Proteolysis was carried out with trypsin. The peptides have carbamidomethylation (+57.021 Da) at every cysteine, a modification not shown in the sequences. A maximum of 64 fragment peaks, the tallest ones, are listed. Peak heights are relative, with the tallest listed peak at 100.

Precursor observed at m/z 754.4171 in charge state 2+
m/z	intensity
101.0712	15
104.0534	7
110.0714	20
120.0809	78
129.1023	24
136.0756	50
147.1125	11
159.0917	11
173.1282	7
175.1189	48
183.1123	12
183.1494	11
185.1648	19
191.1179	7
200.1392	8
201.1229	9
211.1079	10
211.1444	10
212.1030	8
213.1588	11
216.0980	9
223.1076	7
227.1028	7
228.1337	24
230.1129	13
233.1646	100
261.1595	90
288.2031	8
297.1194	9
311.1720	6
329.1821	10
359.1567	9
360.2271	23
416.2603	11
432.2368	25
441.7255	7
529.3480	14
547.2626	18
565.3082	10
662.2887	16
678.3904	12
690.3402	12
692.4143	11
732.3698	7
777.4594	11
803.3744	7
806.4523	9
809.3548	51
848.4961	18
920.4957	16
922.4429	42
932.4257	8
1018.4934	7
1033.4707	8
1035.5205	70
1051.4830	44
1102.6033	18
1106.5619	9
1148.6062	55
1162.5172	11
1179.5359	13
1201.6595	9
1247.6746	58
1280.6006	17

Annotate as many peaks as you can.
{"y1 +R": 175.12, "y2 +I": 288.20, "y3 +Q": 416.26, "y4 +L": 529.35, "y5 +Y": 692.41, "y6 +N": 806.45, "y7 +N": 920.50, "y8 +S[+27.9949]": 1035.52, "y9 +L": 1148.61, "y10 +V": 1247.67, "b2 +FI": 261.16, "b3 +V": 360.23, "y8-17": 1018.49, "a2": 233.16, "int. IV-28": 185.16, "int. IV": 213.16, "Imm-Q": 101.07, "Imm-F": 120.08, "Imm-Y": 136.08}

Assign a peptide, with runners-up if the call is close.
FIVLS[+27.9949]NNYLQIR - high

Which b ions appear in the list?
b2 and b3.

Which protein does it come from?
Neural cell adhesion molecule 1 (Ncam1, P13595), residues 166 to 177.